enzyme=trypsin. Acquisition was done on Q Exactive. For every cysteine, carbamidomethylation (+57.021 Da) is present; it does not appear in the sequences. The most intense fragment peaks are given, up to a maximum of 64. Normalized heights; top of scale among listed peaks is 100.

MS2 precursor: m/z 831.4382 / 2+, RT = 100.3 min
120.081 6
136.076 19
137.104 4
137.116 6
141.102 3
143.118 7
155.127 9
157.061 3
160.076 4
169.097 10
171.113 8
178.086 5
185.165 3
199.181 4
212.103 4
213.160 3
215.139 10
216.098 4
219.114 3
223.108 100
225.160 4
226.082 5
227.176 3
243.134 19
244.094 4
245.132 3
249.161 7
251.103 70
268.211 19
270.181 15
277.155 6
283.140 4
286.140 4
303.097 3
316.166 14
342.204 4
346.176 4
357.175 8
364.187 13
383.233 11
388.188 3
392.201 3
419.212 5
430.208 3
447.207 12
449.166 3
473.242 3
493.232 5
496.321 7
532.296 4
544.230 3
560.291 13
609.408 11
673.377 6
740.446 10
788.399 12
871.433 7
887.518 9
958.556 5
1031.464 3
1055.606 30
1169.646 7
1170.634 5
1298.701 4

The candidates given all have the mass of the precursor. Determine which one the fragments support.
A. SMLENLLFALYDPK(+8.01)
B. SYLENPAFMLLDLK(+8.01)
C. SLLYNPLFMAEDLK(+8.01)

SYLENPAFMLLDLK(+8.01), candidate B. Ion matches (b and y): 1 for A, 14 for B and 3 for C.

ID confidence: 99%
Annotated peaks:
| m/z | ion |
|---|---|
| 120.081 | imm(F) |
| 136.076 | imm(Y) |
| 137.116 | y1-18 |
| 141.102 | int PA-28 |
| 155.127 | y1 |
| 169.097 | int PA |
| 199.181 | int LL-28 |
| 212.103 | int NP |
| 215.139 | int LE-28 |
| 216.098 | int EN-28 |
| 219.114 | int AF |
| 223.108 | a2 |
| 226.082 | int EN-18 |
| 227.176 | int LL |
| 243.134 | int LE |
| 244.094 | int EN |
| 245.132 | int ML |
| 249.161 | int YL-28 |
| 251.103 | b2 |
| 268.211 | y2 |
| 277.155 | int YL |
| 283.140 | int NPA |
| 316.166 | int PAF |
| 342.204 | int LLD |
| 346.176 | b3-18 |
| 357.175 | int LEN |
| 364.187 | b3 |
| 383.233 | y3 |
| 392.201 | int FML |
| 430.208 | int NPAF |
| 447.207 | int PAFM |
| 473.242 | int MLLD |
| 493.232 | b4 |
| 496.321 | y4 |
| 560.291 | int PAFML |
| 609.408 | y5 |
| 673.377 | int PAFMLL |
| 740.446 | y6 |
| 887.518 | y7 |
| 958.556 | y8 |
| 1055.606 | y9 |
| 1169.646 | y10 |
| 1298.701 | y11 |